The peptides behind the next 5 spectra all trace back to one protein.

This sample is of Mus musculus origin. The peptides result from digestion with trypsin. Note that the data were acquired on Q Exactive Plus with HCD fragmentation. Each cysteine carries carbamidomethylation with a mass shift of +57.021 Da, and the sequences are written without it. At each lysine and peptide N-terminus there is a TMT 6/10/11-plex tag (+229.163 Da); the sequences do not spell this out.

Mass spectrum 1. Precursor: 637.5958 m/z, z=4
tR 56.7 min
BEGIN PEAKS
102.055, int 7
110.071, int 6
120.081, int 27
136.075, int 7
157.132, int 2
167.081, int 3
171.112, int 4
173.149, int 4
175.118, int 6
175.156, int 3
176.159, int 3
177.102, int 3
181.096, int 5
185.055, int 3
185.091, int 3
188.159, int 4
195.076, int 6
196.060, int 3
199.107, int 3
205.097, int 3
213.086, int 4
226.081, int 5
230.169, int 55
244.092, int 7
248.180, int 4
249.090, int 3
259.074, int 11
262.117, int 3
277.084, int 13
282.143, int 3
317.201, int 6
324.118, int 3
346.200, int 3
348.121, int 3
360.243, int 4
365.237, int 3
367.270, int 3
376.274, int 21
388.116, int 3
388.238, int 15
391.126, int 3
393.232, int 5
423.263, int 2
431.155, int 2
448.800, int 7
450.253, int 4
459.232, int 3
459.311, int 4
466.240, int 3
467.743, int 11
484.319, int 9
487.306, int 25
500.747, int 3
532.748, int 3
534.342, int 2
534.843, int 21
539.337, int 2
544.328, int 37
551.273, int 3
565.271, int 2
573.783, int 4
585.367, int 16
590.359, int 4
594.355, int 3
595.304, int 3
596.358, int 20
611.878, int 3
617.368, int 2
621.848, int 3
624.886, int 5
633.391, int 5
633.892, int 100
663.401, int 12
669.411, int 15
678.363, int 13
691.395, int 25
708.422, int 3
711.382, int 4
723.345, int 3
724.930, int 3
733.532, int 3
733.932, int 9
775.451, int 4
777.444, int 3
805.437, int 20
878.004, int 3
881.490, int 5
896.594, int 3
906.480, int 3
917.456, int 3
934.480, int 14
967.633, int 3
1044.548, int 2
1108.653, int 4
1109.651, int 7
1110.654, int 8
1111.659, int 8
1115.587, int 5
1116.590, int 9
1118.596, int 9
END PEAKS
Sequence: SAVGFNEM[Oxidation]EAPTTAYKK
ID confidence: almost certain
Peak labels: 102.06 imm(E), 120.08 imm(F), 136.08 imm(Y), 171.11 AV internal, 177.10 GF-CO internal, 181.10 PT-H2O internal, 199.11 PT internal, 205.10 GF internal, 226.08 NE-H2O internal, 230.17 whole tag, 244.09 NE internal, 249.09 EM[Oxidation]-CO internal, 259.07 EM[Oxidation]-H2O internal, 262.12 FN internal, 277.08 EM[Oxidation] internal, 317.20 b(1), 348.12 M[Oxidation]EA internal, 360.24 a(2), 367.27 y(2) 2+, 376.27 y(1), 388.24 b(2), 391.13 NEM[Oxidation] internal, 448.80 y(3) 2+, 459.31 a(3), 484.32 y(4) 2+, 487.31 b(3), 534.84 y(5) 2+, 544.33 b(4), 585.37 y(6) 2+, 624.89 y(7)-H2O 2+, 633.89 y(7) 2+, 663.40 a(5), 669.41 y(8) 2+, 691.40 b(5), 724.93 y(9)-H2O 2+, 733.53 y(2), 733.93 y(9) 2+, 777.44 a(6), 805.44 b(6), 896.59 y(3), 906.48 a(7), 917.46 b(7)-NH3, 934.48 b(7), 967.63 y(4)

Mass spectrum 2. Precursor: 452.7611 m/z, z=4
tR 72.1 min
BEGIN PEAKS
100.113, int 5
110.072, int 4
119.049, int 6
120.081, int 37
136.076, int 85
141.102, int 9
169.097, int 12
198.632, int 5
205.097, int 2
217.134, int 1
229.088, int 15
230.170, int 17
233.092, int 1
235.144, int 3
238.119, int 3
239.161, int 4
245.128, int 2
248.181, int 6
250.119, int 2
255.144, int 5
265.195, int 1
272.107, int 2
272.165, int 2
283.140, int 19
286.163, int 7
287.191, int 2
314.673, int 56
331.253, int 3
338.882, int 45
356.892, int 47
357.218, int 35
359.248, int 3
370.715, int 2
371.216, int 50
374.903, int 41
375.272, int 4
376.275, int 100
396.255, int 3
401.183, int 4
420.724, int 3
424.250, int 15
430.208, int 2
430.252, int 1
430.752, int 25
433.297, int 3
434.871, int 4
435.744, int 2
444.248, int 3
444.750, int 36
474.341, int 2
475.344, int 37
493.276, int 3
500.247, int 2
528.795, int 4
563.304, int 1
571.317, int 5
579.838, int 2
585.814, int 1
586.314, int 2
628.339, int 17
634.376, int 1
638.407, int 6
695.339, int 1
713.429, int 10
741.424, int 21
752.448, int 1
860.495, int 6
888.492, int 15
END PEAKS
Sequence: GHFGLFPANYVK
ID confidence: almost certain
Peak labels: 110.07 imm(H), 120.08 imm(F), 136.08 imm(Y), 141.10 PA-CO internal, 169.10 PA internal, 205.10 FG internal, 217.13 FP-CO internal, 230.17 whole tag, 245.13 FP internal, 283.14 PAN internal, 286.16 b(3) 2+, 287.19 b(1), 314.67 b(4) 2+, 359.25 y(1)-NH3, 371.22 b(5) 2+, 376.28 y(1), 396.26 a(2), 424.25 b(2), 430.21 FPAN internal, 435.74 b(6)-H2O 2+, 444.75 b(6) 2+, 475.34 y(2), 493.28 b(7) 2+, 528.80 b(8) 2+, 571.32 b(3), 585.81 b(9) 2+, 628.34 b(4), 638.41 y(3), 713.43 a(5), 741.42 b(5), 752.45 y(4), 860.50 a(6), 888.49 b(6)

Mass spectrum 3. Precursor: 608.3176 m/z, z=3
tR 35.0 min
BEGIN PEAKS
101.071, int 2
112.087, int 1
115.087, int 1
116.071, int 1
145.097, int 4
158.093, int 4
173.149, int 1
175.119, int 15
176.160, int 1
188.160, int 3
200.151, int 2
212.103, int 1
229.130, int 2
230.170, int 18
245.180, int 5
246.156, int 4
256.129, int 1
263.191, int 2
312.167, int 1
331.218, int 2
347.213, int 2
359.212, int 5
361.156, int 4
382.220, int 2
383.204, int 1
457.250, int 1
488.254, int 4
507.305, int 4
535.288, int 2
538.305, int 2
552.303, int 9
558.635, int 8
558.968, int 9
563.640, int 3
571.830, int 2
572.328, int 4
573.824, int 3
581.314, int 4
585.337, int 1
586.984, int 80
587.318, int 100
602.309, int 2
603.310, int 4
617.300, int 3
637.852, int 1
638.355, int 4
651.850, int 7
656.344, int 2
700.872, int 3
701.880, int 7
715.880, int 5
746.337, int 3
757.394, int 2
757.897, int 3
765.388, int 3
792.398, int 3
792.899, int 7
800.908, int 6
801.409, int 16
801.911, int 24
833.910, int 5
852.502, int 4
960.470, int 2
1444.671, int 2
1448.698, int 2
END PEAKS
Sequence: EEEEKAQQM[Oxidation]AR
ID confidence: almost certain
Peak labels: 101.07 imm(Q), 112.09 imm(R-NH3), 158.09 y(1)-NH3, 175.12 y(1), 229.13 y(2)-NH3, 230.17 whole tag, 246.16 y(2), 331.22 a(1), 359.21 b(1), 457.25 y(4)-CH4SO, 488.25 b(2), 552.30 b(5) 2+, 586.98 parent-CH4SO 3+, 587.32 parent-CH4SO 3+ iso1, 602.31 parent-H2O 3+, 617.30 b(3), 651.85 b(7) 2+, 656.34 y(6)-CH4SO, 715.88 b(8) 2+, 746.34 b(4)

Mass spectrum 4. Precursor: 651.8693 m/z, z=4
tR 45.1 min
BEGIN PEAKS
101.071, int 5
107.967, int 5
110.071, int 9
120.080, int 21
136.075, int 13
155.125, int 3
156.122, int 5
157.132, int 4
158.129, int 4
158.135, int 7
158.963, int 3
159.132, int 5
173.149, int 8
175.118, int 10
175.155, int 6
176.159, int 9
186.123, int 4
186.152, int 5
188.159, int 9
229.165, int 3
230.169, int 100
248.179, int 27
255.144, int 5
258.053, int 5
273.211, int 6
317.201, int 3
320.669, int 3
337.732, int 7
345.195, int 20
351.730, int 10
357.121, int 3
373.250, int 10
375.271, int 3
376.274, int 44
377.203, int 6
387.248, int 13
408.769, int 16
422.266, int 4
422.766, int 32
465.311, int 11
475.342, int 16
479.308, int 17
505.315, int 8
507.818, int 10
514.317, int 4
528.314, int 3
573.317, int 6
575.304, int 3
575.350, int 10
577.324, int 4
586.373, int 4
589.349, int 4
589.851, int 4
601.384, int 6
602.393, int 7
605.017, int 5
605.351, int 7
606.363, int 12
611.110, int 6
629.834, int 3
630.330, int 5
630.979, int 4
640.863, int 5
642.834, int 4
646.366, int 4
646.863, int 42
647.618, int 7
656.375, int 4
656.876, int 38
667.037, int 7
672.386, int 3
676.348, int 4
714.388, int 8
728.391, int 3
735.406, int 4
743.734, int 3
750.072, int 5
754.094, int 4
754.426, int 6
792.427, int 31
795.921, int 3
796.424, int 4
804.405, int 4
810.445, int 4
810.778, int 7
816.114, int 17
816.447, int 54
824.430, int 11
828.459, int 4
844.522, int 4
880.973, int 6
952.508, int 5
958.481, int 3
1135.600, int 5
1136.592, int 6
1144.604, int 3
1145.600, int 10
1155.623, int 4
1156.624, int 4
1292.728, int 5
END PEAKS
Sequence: DKAALGYDYKGETEK
ID confidence: almost certain
Peak labels: 136.08 imm(Y), 230.17 whole tag, 317.20 a(1), 345.20 b(1), 351.73 b(2) 2+, 376.27 y(1), 387.25 b(3) 2+, 422.77 b(4) 2+, 479.31 b(5) 2+, 505.32 y(2), 507.82 b(6) 2+, 575.35 y(6) 2+, 589.35 b(7) 2+, 589.85 b(7) 2+ iso1, 605.02 b(10) 3+, 605.35 b(10) 3+ iso1, 606.36 y(3), 646.86 b(8) 2+, 647.62 parent-NH3 4+, 656.88 y(7) 2+, 667.04 b(12) 3+, 714.39 y(8) 2+, 728.39 b(9) 2+, 735.41 y(4), 743.73 b(14) 3+, 754.09 y(14) 3+, 754.43 y(14) 3+ iso1, 792.43 y(5), 795.92 y(9) 2+, 796.42 y(9) 2+ iso1, 824.43 y(10) 2+, 844.52 b(4), 880.97 y(11) 2+, 1292.73 b(8)

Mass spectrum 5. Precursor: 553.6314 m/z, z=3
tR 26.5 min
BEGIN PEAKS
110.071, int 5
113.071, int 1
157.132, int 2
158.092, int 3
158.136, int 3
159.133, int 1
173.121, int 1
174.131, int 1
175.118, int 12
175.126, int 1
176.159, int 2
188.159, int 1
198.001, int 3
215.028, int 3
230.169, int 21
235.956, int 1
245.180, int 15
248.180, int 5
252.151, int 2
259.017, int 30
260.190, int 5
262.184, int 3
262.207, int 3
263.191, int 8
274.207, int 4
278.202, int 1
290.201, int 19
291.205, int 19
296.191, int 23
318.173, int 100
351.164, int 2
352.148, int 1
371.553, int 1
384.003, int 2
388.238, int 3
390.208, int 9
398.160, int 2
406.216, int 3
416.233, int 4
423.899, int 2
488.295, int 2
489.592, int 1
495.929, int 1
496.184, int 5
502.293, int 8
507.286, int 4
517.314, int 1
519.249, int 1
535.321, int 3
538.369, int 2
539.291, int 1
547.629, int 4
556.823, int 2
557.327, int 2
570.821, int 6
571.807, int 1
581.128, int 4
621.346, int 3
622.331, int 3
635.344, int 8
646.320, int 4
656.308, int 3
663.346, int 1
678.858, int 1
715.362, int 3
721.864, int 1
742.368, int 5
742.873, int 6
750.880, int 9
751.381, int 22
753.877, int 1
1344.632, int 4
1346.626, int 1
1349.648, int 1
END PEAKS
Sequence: GETEKHESQR
ID confidence: almost certain
Peak labels: 110.07 imm(H), 158.09 y(1)-NH3, 175.12 y(1), 230.17 whole tag, 388.24 a(2), 390.21 y(3), 416.23 b(2), 502.29 b(5) 2+, 507.29 y(6) 2+, 519.25 y(4), 547.63 parent-H2O 3+, 570.82 b(6) 2+, 571.81 y(7) 2+, 622.33 y(8) 2+, 635.34 b(7) 2+, 646.32 b(4), 656.31 y(5), 678.86 b(8) 2+

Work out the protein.
Hematopoietic lineage cell-specific protein (Hcls1, P49710).

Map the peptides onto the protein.
DKAALGYDYKGETEK (169-183), GETEKHESQR (179-188), SAVGFNEMEAPTTAYKK (208-224), EEEEKAQQMAR (253-263), GHFGLFPANYVK (473-484).

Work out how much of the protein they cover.
Coverage = 60/486 residues = 12%.